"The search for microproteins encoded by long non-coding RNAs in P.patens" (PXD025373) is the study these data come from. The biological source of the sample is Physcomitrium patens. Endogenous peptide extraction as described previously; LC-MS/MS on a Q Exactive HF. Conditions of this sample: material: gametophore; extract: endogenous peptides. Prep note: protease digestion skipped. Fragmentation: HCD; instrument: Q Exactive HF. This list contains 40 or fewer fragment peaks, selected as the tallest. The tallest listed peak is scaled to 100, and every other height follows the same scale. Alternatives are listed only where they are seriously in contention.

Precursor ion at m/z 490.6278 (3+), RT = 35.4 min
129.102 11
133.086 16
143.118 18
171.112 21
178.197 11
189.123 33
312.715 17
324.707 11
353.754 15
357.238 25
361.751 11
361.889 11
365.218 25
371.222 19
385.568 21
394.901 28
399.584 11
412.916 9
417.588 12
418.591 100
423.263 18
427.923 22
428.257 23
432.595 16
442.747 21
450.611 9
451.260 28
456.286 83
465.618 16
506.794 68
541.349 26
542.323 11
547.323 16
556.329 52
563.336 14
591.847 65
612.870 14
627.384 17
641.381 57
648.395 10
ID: RARGAAPGFKVAVLG
Conf.: 0.90
Formula: C66H112N22O16
Theoretical neutral mass: 1468.8627 Da
Explained intensity: 33%
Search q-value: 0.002
Source protein: Malate dehydrogenase (LOC112283037, A9RZZ9)
Precursor neutral mass: 1468.862 Da
Stretches of unproven order: R1-F9, L14-G15
Assignments: 171.11 y2-H2O | 189.12 y2 | 442.75 b9²⁺ | 506.79 b10²⁺ | 547.32 b11-H2O²⁺ | 556.33 b11²⁺ | 591.85 b12²⁺ | 641.38 b13²⁺